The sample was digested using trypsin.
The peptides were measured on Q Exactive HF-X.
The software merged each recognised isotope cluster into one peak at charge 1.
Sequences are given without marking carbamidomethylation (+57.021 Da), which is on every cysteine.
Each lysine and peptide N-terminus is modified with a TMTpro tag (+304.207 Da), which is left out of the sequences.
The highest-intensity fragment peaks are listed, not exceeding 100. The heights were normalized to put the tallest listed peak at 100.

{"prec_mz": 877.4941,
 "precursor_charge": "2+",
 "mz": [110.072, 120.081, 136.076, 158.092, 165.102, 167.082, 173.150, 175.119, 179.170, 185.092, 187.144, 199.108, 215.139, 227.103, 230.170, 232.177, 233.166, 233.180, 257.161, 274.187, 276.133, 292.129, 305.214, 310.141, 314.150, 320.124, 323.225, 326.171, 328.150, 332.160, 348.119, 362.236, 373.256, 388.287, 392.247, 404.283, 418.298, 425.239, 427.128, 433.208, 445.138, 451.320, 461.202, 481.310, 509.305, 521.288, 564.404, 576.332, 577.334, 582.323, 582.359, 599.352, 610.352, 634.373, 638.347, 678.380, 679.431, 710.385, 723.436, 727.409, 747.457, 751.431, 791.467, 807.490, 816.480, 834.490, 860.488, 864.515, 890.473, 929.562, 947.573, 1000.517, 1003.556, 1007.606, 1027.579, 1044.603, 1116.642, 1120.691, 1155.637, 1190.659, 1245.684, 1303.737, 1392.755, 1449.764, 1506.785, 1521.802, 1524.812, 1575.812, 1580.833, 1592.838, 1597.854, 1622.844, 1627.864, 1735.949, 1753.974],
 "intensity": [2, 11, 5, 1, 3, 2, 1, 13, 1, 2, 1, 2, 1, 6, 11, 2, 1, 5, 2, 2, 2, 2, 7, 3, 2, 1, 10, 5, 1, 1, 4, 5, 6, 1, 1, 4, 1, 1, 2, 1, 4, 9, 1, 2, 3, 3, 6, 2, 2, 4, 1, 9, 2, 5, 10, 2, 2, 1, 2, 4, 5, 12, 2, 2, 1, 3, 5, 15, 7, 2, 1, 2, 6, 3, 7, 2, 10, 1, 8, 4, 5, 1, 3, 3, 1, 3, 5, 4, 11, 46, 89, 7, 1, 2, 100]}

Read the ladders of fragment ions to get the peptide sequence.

The precursor at m/z 877.4941, charge 2+, has a neutral mass of 1752.974 Da.

Beginning at water plus a proton (19.018), read the y ions from the C-terminus:
y1 175.119: +156.101 = R
y2 274.187: +99.068 = V
y3 373.256: +99.069 = V
y5 599.352: +226.096 = tentatively E + P, order unknown
y6 727.409: +128.057 = Q
y7 890.473: +163.064 = Y
y8 1003.556: +113.083 = L/I
y9 1116.642: +113.086 = L/I
y10 1245.684: +129.042 = E
y11 1392.755: +147.071 = F
Subtracting the last y ion from MH+: 361.23 = G with the terminal +304.21

b series from the N-terminal end, starting value H+ (1.007):
b1 362.236: +361.229 = G with the terminal +304.21
b2 509.305: +147.069 = F
b3 638.347: +129.042 = E
b4 751.431: +113.084 = L/I
b5 864.515: +113.084 = L/I
b6 1027.579: +163.064 = Y
b7 1155.637: +128.058 = Q

These singly charged ions give only part of the sequence: GFELLYQ<226.096>VVR. Each L may be isoleucine.

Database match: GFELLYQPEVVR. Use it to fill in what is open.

226.096 Da is PE, whose residues add up to 226.095.
The whole peptide comes to 1752.974 Da, against 1752.974 measured.

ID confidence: secure, 99%
Fragment assignments: 175.119 = y1 +R | 274.187 = y2 +V | 373.256 = y3 +V | 599.352 = y5 +PE | 727.409 = y6 +Q | 890.473 = y7 +Y | 1003.556 = y8 +L | 1116.642 = y9 +L | 1245.684 = y10 +E | 1392.755 = y11 +F | 362.236 = b1 +G | 509.305 = b2 +F | 638.347 = b3 +E | 751.431 = b4 +L | 864.515 = b5 +L | 1027.579 = b6 +Y | 1155.637 = b7 +Q | 158.092 = y1-17 | 257.161 = y2-17 | 582.323 = y5-17 | 710.385 = y6-17 | 481.310 = a2 | 610.352 = a3 | 723.436 = a4 | 1753.974 = precursor | 326.171 = int PEV | 425.239 = int PEVV | 120.081 = immonium F | 136.076 = immonium Y | 305.214 = cleaved tag